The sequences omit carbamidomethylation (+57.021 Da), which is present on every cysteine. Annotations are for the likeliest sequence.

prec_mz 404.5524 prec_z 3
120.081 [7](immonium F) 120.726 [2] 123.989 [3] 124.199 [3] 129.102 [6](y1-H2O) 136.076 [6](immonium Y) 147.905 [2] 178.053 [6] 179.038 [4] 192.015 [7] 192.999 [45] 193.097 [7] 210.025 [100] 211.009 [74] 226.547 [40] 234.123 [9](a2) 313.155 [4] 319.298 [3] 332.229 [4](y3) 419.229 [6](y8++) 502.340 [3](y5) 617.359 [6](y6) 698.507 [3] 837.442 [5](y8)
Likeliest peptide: NFIGYDAVGKK (confidence 85%)
Error: +0.6 ppm; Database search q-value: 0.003; Protein's organism: Fervidobacterium gondwanense; Cleavage: one end was not made by the enzyme; Order not fixed by the main ion series: N1-I3, G4-Y5, A7-V8, G9-K11

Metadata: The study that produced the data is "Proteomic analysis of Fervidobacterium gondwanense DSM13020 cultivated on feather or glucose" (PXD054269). Sampled organism(s): Fervidobacterium gondwanense DSM 13020. Enzyme used for proteolysis: trypsin. Instrument: Orbitrap Exploris 480.